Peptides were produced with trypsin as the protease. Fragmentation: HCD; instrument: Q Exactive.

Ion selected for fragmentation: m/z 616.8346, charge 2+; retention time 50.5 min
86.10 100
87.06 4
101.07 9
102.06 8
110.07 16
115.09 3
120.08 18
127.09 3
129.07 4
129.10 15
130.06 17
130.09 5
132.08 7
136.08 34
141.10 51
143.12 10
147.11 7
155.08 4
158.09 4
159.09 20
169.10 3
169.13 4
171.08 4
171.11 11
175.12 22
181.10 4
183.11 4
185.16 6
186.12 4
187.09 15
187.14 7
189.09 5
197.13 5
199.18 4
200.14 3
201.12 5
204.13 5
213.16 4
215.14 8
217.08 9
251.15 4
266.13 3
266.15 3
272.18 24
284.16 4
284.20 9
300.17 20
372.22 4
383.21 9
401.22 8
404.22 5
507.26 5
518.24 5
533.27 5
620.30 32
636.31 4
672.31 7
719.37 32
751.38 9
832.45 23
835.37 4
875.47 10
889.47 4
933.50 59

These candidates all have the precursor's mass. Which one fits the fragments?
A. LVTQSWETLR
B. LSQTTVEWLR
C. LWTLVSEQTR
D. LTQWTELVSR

Select C (LWTLVSEQTR).

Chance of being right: 99%
Fragment matches: 86.10 is imm. L/I | 933.50 is y8 | 719.37 is y6 | 620.30 is y5 | 272.18 is a2 | 832.45 is y7 | 175.12 is y1 | 300.17 is b2 | 159.09 is imm. W | 383.21 is b3-H2O | 217.08 is SE internal | 101.07 is imm. Q | 102.06 is imm. E | 401.22 is b3 | 215.14 is TL internal | 187.14 is TL-CO internal | 185.16 is LV-CO internal | 404.22 is y3 | 533.27 is y4 | 197.13 is TL-H2O internal | 189.09 is SE-CO internal | 158.09 is y1-NH3 | 213.16 is LV internal